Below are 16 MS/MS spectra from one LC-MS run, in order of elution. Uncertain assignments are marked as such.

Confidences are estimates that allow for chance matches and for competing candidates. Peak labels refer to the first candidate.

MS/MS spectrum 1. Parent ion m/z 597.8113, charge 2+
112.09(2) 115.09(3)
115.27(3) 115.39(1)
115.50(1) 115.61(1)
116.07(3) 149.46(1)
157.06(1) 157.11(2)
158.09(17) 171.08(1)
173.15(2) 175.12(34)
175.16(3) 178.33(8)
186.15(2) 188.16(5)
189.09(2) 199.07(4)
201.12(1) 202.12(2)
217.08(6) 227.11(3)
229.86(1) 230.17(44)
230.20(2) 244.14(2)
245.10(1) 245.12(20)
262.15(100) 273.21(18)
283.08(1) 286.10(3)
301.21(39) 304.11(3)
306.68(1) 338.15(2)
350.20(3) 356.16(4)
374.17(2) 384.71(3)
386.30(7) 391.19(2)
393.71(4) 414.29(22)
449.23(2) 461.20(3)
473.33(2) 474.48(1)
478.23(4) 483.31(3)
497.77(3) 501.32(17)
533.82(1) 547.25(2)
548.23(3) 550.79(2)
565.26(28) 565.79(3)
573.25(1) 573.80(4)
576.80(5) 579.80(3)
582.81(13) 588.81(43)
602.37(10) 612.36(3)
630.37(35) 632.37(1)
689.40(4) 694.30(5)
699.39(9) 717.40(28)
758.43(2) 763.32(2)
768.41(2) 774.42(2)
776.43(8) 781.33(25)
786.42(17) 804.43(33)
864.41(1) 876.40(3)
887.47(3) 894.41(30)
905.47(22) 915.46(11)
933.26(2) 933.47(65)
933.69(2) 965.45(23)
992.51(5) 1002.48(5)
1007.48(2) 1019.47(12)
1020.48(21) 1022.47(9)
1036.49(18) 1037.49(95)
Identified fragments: immonium R-NH3 (112.09), y1-H2O (157.11), y1-NH3 (158.09), y1 (175.12), whole tag (230.17), y2-H2O (244.14), y2-NH3 (245.12), y2 (262.15), internal-SES-H2O (286.10), internal-SES (304.11), b4-H2O++ (350.20), y3-NH3 (374.17), y3 (391.19), b5-H2O++ (393.71), y4-NH3 (461.20), y4 (478.23), precursor-H2O++ (588.81), a4 (689.40), b4-H2O (699.39), b4 (717.40), a5 (776.43), b5-H2O (786.42), b5 (804.43), a6 (905.47), b6-H2O (915.46), b6 (933.47)
Rank 1: EK[+229.1629]ETSESR (0.45); [+229.1629]-ALMNGSESR picked at isotope +1 (0.15); [+229.1629]-PTTTSSSER (0.10)
Observed mass: 1193.608 Da

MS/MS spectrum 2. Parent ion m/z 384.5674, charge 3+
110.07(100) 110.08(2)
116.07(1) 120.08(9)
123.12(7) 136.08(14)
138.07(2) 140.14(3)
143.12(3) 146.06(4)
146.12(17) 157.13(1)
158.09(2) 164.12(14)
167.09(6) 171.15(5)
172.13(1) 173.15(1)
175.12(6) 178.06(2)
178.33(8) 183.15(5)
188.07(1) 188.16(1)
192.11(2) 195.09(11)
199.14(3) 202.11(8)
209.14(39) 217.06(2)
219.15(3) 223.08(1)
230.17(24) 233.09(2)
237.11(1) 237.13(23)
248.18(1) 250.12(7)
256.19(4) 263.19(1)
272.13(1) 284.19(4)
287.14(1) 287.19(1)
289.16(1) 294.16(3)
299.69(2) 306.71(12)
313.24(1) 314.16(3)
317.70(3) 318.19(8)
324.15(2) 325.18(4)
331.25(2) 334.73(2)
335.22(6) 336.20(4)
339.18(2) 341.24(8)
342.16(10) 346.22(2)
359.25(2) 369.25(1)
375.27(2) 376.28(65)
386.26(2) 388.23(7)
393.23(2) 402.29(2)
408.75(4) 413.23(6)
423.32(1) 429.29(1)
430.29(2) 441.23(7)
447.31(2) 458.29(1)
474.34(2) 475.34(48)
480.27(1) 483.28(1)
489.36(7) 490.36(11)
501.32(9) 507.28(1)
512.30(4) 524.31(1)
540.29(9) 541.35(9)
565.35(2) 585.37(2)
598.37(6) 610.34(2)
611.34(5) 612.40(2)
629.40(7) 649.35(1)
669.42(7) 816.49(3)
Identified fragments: immonium H (110.07), immonium F (120.08), internal-GH-CO (167.09), internal-VV-CO (171.15), internal-GH (195.09), internal-VV (199.14), a2 (209.14), whole tag (230.17), b2 (237.13), internal-GHV (294.16), y3++ (306.71), b3-H2O (318.19), y4++ (335.22), b3 (336.20), b6++ (339.18), internal-FGH (342.16), y1-NH3 (359.25), y1 (376.28), y5++ (408.75), internal-VFGH (441.23), y6++ (458.29), y2 (475.34), b4 (483.28), a5 (512.30), b5 (540.29), y3 (612.40), y4 (669.42), y5 (816.49)
Rank 1: HVVFGHVK[+229.1629] (0.99)
Protein's organism: Homo sapiens; Observed mass: 1150.680 Da

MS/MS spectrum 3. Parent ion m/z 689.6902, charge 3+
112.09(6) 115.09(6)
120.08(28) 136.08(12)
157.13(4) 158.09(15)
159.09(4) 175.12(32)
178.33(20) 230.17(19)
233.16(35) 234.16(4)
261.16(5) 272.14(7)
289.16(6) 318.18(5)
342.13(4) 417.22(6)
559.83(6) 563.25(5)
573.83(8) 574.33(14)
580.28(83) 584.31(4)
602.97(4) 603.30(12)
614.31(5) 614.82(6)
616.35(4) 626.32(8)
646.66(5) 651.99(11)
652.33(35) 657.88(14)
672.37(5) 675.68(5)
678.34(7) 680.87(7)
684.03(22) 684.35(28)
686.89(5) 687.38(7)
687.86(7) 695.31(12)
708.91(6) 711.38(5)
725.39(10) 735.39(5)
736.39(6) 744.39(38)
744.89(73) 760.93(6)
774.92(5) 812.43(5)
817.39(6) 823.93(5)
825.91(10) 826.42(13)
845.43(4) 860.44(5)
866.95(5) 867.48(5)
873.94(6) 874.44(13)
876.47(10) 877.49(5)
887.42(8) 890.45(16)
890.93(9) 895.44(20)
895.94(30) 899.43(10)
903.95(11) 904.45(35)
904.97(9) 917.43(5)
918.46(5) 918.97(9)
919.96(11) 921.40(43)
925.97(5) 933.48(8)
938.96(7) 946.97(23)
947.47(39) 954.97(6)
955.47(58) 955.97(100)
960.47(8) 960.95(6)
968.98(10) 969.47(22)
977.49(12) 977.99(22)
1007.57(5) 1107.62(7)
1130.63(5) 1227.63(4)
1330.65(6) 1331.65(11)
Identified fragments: immonium R-NH3 (112.09), immonium F (120.08), immonium Y (136.08), y1-NH3 (158.09), y1 (175.12), whole tag (230.17), a2 (233.16), b2 (261.16), y3-NH3 (272.14), y3 (289.16), b3 (318.18), internal-PED (342.13), y4 (417.22), b8++ (573.83), y5 (580.28), y15+++ (651.99), b10++ (686.89), b10++ isotope (687.38), y6 (695.31), b11-H2O++ (735.39), b11++ (744.39), y14-NH3++ (895.44), y14-NH3++ isotope (895.94), y14++ (903.95), b14++ (918.46), b14++ isotope (918.97), y8 (921.40), b15++ (946.97), b15++ isotope (947.47), y15-NH3++ (968.98), y15-NH3++ isotope (969.47), y15++ (977.49), y15++ isotope (977.99)
Rank 1: IFGSNK[+229.1629]NRPEDYQGGR (0.99)
Protein's organism: Homo sapiens; Observed mass: 2066.049 Da

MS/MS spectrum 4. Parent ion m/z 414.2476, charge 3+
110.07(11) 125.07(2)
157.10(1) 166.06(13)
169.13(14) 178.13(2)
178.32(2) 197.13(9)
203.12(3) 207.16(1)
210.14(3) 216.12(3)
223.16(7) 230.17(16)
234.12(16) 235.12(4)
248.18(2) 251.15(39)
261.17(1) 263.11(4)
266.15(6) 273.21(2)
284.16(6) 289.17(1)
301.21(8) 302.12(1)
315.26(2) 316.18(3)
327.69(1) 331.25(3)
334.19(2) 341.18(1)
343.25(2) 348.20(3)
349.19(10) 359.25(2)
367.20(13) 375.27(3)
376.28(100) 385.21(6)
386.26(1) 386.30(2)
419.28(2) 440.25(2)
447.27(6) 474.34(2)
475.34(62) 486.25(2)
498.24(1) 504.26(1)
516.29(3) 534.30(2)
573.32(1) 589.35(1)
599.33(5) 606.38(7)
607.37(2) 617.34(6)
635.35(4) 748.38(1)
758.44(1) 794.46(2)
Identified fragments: immonium H (110.07), internal-PV-CO (169.13), internal-PV (197.13), a2 (223.16), whole tag (230.17), internal-HP (235.12), b2 (251.15), internal-PVS-H2O (266.15), internal-PVS (284.16), internal-HPV (334.19), b3 (348.20), y1-NH3 (359.25), y1 (376.28), internal-PVST (385.21), a4 (419.28), b4 (447.27), y2 (475.34), b5-H2O (516.29), b5 (534.30), y3 (606.38), b6-H2O (617.34), b6 (635.35), b7-H2O (748.38), y5 (794.46)
Rank 1: IHPVSTMVK[+229.1629] (0.99)
Protein's organism: Homo sapiens; Observed mass: 1239.721 Da

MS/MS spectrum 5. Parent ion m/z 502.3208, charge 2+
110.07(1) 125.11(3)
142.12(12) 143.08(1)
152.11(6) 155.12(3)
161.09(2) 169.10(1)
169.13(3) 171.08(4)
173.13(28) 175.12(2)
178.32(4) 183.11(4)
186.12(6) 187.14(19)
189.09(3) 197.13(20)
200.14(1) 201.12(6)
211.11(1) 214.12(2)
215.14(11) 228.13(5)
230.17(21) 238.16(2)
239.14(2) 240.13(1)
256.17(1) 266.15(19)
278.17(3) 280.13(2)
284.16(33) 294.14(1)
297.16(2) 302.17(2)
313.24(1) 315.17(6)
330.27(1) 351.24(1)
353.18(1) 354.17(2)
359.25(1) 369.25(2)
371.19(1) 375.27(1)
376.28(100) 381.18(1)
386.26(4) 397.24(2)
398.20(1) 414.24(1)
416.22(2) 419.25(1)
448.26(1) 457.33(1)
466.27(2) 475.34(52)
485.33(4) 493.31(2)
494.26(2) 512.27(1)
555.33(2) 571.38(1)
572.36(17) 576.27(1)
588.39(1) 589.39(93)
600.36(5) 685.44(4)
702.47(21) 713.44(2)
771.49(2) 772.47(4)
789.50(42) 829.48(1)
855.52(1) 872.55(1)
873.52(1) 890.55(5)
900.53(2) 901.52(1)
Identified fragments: internal-TS-CO (161.09), internal-TS-H2O (171.08), internal-SL-CO (173.13), internal-SL-H2O (183.11), internal-NV-CO (186.12), a2 (187.14), internal-TS (189.09), b2-H2O (197.13), internal-LN-CO (200.14), internal-SL (201.12), internal-NV (214.12), b2 (215.14), internal-LN (228.13), whole tag (230.17), b3-H2O (284.16), internal-SLN-H2O (297.16), b3 (302.17), internal-SLN (315.17), y1-NH3 (359.25), y1 (376.28), b4-H2O (397.24), internal-SLNV (414.24), internal-TSLN (416.22), y2-H2O (457.33), y2 (475.34), b5-NH3 (512.27), y3-H2O (571.38), y3-NH3 (572.36), y3 (589.39), y4-NH3 (685.44), y4 (702.47), y5-H2O (771.49), y5-NH3 (772.47), y5 (789.50), y6-H2O (872.55), y6-NH3 (873.52), y6 (890.55)
Rank 1: LTSLNVK[+229.1629] (0.99)
Observed mass: 1002.627 Da

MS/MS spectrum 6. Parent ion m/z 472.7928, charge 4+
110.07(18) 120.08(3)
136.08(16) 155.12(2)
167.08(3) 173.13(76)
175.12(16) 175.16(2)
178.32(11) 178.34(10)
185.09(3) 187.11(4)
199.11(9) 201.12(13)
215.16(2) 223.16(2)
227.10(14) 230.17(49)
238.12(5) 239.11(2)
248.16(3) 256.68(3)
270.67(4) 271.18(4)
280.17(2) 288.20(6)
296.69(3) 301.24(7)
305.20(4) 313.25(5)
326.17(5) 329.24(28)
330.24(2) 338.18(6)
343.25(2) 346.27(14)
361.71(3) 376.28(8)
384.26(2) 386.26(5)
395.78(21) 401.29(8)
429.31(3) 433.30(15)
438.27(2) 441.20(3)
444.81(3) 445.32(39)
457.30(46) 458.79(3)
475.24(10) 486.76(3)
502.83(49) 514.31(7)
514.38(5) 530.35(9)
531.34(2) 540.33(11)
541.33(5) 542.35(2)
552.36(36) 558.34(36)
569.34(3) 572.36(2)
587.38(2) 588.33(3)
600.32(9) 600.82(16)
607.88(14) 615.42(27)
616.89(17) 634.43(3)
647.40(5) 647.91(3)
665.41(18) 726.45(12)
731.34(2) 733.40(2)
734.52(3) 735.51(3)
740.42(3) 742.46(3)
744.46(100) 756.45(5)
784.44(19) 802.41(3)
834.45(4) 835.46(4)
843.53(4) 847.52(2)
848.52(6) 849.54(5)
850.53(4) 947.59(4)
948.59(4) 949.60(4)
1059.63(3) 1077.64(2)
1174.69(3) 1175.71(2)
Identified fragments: whole tag (230.17), a1 (301.24), internal-PEV (326.17), b1 (329.24), y1 (376.28), y3++ (395.78), a2 (429.31), y2 (433.30), internal-PEVD (441.20), y4++ (445.32), b2 (457.30), y5++ (502.83), a3 (530.35), b3-H2O (540.33), y6++ (552.36), b3 (558.34), internal-DVK[+229.1629] (572.36), y7-H2O++ (607.88), y7++ (616.89), y8++ (665.41), b10++ (756.45), b5 (784.44)
Rank 1: [+229.1629]-VQTPEVDVK[+229.1629]GK[+229.1629] picked at isotope +1 (0.99)
Protein's organism: Homo sapiens; Observed mass: 1887.142 Da (M+1 peak)

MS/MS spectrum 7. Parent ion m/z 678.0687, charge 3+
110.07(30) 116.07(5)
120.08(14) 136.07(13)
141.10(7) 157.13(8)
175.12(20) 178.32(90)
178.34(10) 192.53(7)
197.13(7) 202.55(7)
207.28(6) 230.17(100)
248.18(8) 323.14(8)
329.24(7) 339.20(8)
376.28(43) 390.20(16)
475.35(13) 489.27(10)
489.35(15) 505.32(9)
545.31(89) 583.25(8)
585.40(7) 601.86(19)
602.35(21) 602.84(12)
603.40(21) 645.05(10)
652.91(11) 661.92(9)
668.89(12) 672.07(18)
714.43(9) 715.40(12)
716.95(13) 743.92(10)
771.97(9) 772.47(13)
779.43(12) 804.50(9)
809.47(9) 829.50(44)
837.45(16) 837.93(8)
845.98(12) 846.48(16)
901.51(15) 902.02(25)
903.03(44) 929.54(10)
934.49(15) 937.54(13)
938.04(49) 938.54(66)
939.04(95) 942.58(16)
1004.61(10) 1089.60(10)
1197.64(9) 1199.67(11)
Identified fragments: whole tag (230.17), y1 (376.28), b1 (390.20), y2 (475.35), b2 (489.27), b6++ (545.31), b7++ (601.86), y4 (603.40), y5-H2O (714.43), y11++ (771.97), y11++ isotope (772.47), y6 (829.50), y7 (942.58), b6 (1089.60)
Rank 1: [+229.1629]-C[+57.0215]VAGK[+229.1629]DLPEGAVK[+229.1629] picked at isotope +1 (0.99)
Protein's organism: Homo sapiens; Observed mass: 2031.184 Da (M+1 peak)

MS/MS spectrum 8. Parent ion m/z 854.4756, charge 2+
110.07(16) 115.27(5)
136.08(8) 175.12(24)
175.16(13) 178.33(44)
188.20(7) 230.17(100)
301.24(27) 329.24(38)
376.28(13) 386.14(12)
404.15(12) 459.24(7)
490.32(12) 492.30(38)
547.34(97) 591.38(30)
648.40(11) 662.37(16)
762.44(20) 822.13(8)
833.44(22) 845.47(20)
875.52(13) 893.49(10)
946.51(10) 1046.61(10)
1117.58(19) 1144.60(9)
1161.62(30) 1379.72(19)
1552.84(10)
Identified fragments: immonium Y (136.08), whole tag (230.17), a1 (301.24), b1 (329.24), y1 (376.28), y2 (490.32), b2 (492.30), y3 (547.34), b3 (591.38), b4 (648.40), y4 (662.37), b5 (762.44), y6 (833.44), precursor-H2O++ (845.47), b6 (875.52), y7 (946.51), y9 (1117.58), b9-NH3 (1144.60), b9 (1161.62), y11 (1379.72)
Rank 1: [+229.1629]-VYVGNLGNN[+0.9840]GNK[+229.1629] (0.99)
Protein's organism: Homo sapiens; Observed mass: 1706.937 Da

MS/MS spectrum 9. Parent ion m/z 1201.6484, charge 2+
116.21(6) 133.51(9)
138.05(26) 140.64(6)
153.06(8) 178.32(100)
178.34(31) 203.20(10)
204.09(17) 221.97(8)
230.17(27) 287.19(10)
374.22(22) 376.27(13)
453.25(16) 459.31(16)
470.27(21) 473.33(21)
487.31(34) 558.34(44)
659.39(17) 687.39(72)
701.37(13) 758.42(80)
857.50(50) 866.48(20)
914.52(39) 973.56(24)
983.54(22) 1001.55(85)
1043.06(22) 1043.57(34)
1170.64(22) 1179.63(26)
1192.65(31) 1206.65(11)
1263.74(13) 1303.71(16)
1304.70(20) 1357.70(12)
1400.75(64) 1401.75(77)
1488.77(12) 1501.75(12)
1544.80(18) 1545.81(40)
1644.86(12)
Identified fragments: whole tag (230.17), b1 (287.19), b2 (374.22), y4-NH3 (453.25), a3 (459.31), y4 (470.27), b3 (487.31), b4 (558.34), a5 (659.39), b5 (687.39), b6 (758.42), b7 (857.50), y8 (866.48), b8 (914.52), b9-H2O (983.54), b9 (1001.55), precursor-NH3++ (1192.65), y12 (1206.65), y13 (1303.71), y13 isotope (1304.70), y14 (1400.75), y14 isotope (1401.75), y16 (1544.80), y16 isotope (1545.81)
Rank 1: [+229.1629]-GSLAEAVGSPPPAATPTPTPPTR picked at isotope +1 (0.99)
Protein's organism: Homo sapiens; Observed mass: 2401.282 Da (M+1 peak)

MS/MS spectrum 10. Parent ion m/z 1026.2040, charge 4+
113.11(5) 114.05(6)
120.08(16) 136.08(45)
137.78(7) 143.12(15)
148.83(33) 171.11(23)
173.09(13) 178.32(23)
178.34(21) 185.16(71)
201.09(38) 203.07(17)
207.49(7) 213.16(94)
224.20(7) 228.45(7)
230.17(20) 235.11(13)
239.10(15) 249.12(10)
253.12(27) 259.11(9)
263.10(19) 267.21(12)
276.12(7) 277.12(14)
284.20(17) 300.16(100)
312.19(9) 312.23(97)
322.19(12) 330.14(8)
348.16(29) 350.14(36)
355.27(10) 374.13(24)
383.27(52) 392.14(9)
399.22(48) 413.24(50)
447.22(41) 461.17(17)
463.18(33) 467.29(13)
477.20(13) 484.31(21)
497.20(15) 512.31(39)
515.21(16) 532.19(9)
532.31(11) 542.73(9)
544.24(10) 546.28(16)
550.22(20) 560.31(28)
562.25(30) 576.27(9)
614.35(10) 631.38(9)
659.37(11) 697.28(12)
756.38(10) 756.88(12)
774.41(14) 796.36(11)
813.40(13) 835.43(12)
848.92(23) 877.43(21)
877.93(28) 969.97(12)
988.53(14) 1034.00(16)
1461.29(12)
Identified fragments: immonium F (120.08), immonium Y (136.08), whole tag (230.17), y2 (239.10), b4-H2O (560.31), y6 (697.28), b12++ (756.38), b12++ isotope (756.88), b14++ (813.40), b15++ (848.92), b16++ (877.43), b16++ isotope (877.93)
Rank 1: [+229.1629]-GFGSFRFPSGNQGGAGPSQGSGGGTGGSVYTEDNDDDLYG picked at isotope +1 (0.60)
Observed mass: 4100.787 Da (M+1 peak)

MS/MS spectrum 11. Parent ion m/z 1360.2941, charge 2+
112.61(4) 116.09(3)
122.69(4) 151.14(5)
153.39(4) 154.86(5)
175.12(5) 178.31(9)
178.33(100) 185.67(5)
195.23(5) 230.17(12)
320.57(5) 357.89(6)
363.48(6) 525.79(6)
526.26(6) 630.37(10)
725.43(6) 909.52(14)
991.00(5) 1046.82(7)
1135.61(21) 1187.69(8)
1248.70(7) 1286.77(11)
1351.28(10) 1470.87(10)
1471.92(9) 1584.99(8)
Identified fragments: y1 (175.12), whole tag (230.17), b4 (630.37), y7 (725.43), y9 (909.52), y11 (1135.61), b7 (1187.69), y12 (1248.70), b8 (1286.77), precursor-NH3++ (1351.28), b10 (1470.87)
Rank 1: [+229.1629]-LSAEAEK[+229.1629]VLALPEPSPAAPTLR picked at isotope +1 (0.90)
Protein's organism: Homo sapiens; Observed mass: 2718.574 Da (M+1 peak)

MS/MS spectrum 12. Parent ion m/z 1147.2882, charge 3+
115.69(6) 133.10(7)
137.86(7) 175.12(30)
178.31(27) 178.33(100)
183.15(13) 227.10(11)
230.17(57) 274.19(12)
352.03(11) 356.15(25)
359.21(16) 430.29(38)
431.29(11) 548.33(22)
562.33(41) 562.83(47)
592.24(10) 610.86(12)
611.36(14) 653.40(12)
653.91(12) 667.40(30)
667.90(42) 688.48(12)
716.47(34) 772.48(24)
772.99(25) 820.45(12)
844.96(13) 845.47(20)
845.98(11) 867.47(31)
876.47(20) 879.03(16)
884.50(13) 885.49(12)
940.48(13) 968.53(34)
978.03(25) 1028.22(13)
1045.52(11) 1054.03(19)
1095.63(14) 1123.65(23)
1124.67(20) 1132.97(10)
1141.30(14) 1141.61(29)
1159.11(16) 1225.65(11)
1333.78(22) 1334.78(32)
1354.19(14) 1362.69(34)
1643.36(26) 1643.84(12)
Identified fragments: y1 (175.12), whole tag (230.17), y2 (274.19), b1 (359.21), y3 (430.29), b5++ (562.33), b5++ isotope (562.83), b6++ (610.86), b6++ isotope (611.36), b7++ (667.40), b7++ isotope (667.90), a2 (688.48), b2 (716.47), b10++ (844.96), b10++ isotope (845.47), y7-NH3 (867.47), y7 (884.50), b12-NH3++ (968.53), b5 (1123.65), y10 (1225.65), b7 (1333.78), b7 isotope (1334.78)
Rank 1: [+229.1629]-EK[+229.1629]PYFPIPEEYTFIQNVPLEDRVR picked at isotope +2 (0.90)
Protein's organism: Homo sapiens; Observed mass: 3438.843 Da (M+2 peak)

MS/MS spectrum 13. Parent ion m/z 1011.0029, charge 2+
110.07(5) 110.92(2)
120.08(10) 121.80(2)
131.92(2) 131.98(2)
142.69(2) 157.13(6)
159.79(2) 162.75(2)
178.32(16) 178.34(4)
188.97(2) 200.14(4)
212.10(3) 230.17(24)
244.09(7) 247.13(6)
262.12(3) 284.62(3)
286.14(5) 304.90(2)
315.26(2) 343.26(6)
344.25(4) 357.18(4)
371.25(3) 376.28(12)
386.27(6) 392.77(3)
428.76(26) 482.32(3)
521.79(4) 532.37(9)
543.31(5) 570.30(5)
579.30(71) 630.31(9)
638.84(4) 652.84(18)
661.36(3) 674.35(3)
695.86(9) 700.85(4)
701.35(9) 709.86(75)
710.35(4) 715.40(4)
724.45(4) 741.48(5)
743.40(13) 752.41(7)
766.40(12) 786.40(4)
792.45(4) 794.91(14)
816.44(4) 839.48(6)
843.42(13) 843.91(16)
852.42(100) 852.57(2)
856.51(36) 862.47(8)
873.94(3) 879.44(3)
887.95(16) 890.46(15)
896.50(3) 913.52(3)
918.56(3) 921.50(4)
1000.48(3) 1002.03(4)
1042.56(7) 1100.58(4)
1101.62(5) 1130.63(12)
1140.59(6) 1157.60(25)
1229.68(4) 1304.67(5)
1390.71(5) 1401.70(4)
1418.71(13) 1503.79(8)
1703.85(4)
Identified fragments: immonium F (120.08), whole tag (230.17), internal-GDA (244.09), y2 (247.13), internal-FN (262.12), internal-LGD (286.14), internal-LGDA (357.18), b1 (386.27), b2-NH3 (482.32), b8-H2O++ (570.30), b8++ (579.30), b9++ (652.84), b10-NH3++ (701.35), b10++ (709.86), b4-NH3 (724.45), b4 (741.48), b11++ (766.40), b12-NH3++ (786.40), b12++ (794.91), b5-NH3 (839.48), b13-H2O++ (843.42), b13-NH3++ (843.91), b13++ (852.42), b5 (856.51), b14-NH3++ (879.44), b14++ (887.95), b6-NH3 (896.50), b7 (1042.56), b8 (1157.60), b9 (1304.67), a10 (1390.71), b10-NH3 (1401.70), b10 (1418.71), b13 (1703.85)
Rank 1: [+229.1629]-RLLEDGEDFNLGDALD (0.99)
Protein's organism: Homo sapiens; Observed mass: 2019.991 Da

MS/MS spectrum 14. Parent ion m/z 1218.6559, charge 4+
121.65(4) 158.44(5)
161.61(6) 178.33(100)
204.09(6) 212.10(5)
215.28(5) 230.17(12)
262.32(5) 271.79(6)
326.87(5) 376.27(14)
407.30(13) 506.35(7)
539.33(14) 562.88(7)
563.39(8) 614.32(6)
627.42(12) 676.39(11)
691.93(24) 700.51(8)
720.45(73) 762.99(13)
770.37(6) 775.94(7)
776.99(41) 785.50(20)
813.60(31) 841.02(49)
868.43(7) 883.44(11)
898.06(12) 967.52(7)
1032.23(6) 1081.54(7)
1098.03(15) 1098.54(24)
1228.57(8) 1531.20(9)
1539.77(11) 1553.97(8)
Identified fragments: whole tag (230.17), y1 (376.27), b3++ (407.30), b5++ (506.35), y2 (539.33), b6++ (562.88), b6++ isotope (563.39), b7++ (627.42), y3 (676.39), b8++ (691.93), b2 (700.51), b9++ (720.45), b10++ (776.99), b3 (813.60), b11++ (841.02), y5 (967.52), y6 (1081.54), y16++ (1098.03), y16++ isotope (1098.54)
Rank 1: [+229.1629]-K[+229.1629]IIPTLEEGLQLPSPTATSQLPLESDAVEC[+57.0215]LNYQHYK[+229.1629] picked at isotope +1 (0.35); [+229.1629]-K[+229.1629]IIPTLEEGLQLPSPTATSQLPLESDAVEC[+57.0215]LN[+0.9840]YQHYK[+229.1629] (0.30); [+229.1629]-K[+229.1629]IIPTLEEGLQLPSPTATSQ[+0.9840]LPLESDAVEC[+57.0215]LNYQHYK[+229.1629] (0.20)
Protein's organism: Homo sapiens; Observed mass: 4870.594 Da (M+1 peak)

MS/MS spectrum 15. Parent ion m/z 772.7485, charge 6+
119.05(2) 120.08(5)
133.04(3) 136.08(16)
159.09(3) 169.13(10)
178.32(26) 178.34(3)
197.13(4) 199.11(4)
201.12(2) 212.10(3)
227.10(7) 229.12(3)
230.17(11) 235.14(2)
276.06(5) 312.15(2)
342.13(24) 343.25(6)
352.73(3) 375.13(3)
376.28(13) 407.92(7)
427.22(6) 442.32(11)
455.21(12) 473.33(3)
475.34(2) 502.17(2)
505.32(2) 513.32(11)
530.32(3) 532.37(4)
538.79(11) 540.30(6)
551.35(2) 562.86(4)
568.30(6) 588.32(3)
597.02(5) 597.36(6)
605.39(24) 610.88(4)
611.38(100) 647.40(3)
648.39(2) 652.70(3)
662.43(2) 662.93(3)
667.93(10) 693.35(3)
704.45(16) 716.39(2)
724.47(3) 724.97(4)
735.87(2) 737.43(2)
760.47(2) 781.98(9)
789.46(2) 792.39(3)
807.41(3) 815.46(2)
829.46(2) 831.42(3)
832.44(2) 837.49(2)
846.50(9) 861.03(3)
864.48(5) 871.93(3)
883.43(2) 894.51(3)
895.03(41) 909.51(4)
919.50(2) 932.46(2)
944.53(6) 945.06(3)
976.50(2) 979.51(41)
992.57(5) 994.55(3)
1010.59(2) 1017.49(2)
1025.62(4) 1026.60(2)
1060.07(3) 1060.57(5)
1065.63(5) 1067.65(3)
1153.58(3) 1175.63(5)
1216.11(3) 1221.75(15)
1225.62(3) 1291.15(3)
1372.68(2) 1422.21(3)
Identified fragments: immonium C(cam) (133.04), immonium Y (136.08), immonium W (159.09), internal-PV-CO (169.13), internal-PV (197.13), internal-PE-CO (199.11), internal-DL-CO (201.12), internal-PE (227.10), internal-DL (229.12), whole tag (230.17), internal-C[+57.0215]D (276.06), internal-DPV (312.15), internal-PED (342.13), b1 (343.25), internal-VC[+57.0215]D (375.13), y1 (376.28), y6+++ (407.92), b2 (442.32), internal-PEDL (455.21), y2 (505.32), y4++ (513.32), y5++ (562.86), internal-PEDLL (568.30), y11+++ (597.02), y11+++ isotope (597.36), b3 (605.39), y6++ (611.38), y7++ (667.93), b4 (704.45), internal-GDK[+229.1629]W (716.39), y8++ (724.47), y8++ isotope (724.97), y9++ (781.98), y10-H2O++ (837.49), y10++ (846.50), b5 (864.48), y11++ (895.03), b12++ (909.51), b6 (979.51), b14++ (1060.07), b14++ isotope (1060.57), b8 (1175.63), b18-H2O++ (1216.11), y6 (1221.75)
Rank 1: [+229.1629]-LVYVC[+57.0215]DPVLGDK[+229.1629]WDGEGSMYVPEDLLPVYK[+229.1629]EK[+229.1629] picked at isotope +1 (0.99)
Protein's organism: Homo sapiens; Observed mass: 4630.447 Da (M+1 peak)

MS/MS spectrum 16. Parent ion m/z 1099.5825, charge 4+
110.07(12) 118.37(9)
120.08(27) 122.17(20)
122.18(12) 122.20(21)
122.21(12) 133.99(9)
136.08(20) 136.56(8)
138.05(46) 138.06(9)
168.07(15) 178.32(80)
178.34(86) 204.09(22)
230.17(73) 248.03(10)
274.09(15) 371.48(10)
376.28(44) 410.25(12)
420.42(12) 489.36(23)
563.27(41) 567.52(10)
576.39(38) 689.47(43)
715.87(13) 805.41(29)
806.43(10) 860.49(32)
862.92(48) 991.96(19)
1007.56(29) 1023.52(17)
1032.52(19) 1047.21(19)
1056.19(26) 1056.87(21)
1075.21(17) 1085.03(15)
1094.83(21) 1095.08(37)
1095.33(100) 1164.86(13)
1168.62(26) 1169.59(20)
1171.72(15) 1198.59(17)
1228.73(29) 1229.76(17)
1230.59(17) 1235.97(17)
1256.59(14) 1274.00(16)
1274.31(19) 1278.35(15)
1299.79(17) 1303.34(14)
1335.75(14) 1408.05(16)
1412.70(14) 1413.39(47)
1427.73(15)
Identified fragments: immonium Y (136.08), whole tag (230.17), y1 (376.28), y2 (489.36), b3 (563.27), y3 (576.39), y4 (689.47), b12++ (805.41), b13++ (862.92), b15++ (991.96), b22+++ (1032.52), b23+++ (1056.19), b24+++ (1075.21), precursor-H2O++++ (1094.83), precursor-NH3++++ (1095.08), precursor-NH3++++ isotope (1095.33), y9 (1171.72), y10 (1228.73), b29+++ (1235.97), y11 (1299.79), y20++ (1335.75)
Rank 1: [+229.1629]-SMDLSEYIIRGDDEEWNEVLNK[+229.1629]AGPNASIISLK[+229.1629] picked at isotope +1 (0.75); [+229.1629]-SMDLSEYIIRGDDEEWN[+0.9840]EVLNK[+229.1629]AGPNASIISLK[+229.1629] (0.10)
Protein's organism: Homo sapiens; Observed mass: 4394.301 Da (M+1 peak)

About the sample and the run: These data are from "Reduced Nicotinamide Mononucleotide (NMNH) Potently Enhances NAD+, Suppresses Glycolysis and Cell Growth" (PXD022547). The origin of the sample is Homo sapiens. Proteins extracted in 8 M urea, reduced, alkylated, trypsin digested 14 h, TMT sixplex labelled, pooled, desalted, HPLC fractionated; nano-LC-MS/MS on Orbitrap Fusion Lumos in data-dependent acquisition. Sample conditions: material: cultured cells. Protease used: trypsin. For these measurements the instrument was Orbitrap Fusion Lumos and fragmentation was done by HCD.